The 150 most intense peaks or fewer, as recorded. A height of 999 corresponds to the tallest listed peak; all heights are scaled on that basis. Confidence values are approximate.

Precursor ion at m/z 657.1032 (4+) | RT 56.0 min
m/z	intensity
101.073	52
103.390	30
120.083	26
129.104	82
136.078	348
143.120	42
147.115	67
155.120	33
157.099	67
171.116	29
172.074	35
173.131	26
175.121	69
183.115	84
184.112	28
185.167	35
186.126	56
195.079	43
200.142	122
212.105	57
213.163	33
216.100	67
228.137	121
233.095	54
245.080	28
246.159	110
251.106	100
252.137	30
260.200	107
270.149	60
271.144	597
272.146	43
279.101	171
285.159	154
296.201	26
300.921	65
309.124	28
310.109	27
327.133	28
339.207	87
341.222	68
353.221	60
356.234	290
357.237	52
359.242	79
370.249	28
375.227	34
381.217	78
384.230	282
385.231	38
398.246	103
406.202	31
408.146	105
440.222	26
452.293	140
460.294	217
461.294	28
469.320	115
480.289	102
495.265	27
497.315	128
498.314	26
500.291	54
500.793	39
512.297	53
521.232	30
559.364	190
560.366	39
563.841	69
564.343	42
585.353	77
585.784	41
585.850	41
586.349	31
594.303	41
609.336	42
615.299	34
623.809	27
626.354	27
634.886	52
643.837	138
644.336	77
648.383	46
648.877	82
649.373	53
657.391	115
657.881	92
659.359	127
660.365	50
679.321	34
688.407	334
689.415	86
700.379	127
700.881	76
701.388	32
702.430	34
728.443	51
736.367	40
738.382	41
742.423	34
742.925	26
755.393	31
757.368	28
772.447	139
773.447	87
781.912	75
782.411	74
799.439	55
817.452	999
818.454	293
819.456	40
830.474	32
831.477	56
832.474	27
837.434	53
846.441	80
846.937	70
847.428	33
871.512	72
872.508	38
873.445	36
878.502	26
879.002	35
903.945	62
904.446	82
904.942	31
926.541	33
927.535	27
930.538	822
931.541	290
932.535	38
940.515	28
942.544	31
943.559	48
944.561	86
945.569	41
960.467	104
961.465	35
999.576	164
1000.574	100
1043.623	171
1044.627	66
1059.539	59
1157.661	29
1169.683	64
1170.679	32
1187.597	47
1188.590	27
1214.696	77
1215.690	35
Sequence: NPDLADKDTTASQVGIGAVIFHDLK
Est. probability: 90%
Mods: none; Chemical formula: C115H185N31O39; Calculated monoisotopic mass: 2624.3446 Da; Protein: Arginine--tRNA ligase (argS, A0AAW9K761); Protein's organism: Carnobacterium maltaromaticum; Measured neutral mass: 2624.384 Da
Assigned peaks: 147.115 y1; 260.200 y2; 375.227 y3; 512.297 y4; 659.359 y5; 772.447 y6; 871.512 y7; 942.544 y8; 999.576 y9; 500.291 y9²⁺; 1169.683 y11; 585.353 y11²⁺; 634.886 y12²⁺; 742.423 y14²⁺; 879.002 y17²⁺; 212.105 b2; 327.133 b3; 440.222 b4; 615.299 b12²⁺; 679.321 b13²⁺; 757.368 b15²⁺; 129.104 y1-H2O; 495.265 y4-NH3; 195.079 b2-NH3; 309.124 b3-H2O; 310.109 b3-NH3; 736.367 b7-H2O; 184.112 a2; 101.073 immonium Q; 120.083 immonium F; 500.793 y9²⁺+i; 585.850 y11²⁺+i; 586.349 y11²⁺+2i; 660.365 y5+i; 742.925 y14²⁺+i; 773.447 y6+i; 872.508 y7+i; 1000.574 y9+i; 1170.679 y11+i
Probably mixed in: VGNLLEEVTIAR, 2+, precursor 657.39. Ions: 157.099 b2; 175.121 y1; 246.159 y2; 271.144 b3; 359.242 y3; 384.230 b4; 460.294 y4; 497.315 b5; 559.364 y5; 626.354 b6; 688.407 y6; 817.452 y7; 930.538 y8; 1043.623 y9; 1157.661 y10; 1214.696 y11

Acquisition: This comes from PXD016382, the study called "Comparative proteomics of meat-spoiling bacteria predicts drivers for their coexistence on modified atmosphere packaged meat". Conditions of this sample: material: bacterial cells; medium: meat simulation medium; time: exponential growth phase. Protease: trypsin. Acquisition details: instrument Q Exactive HF-X, fragmentation HCD.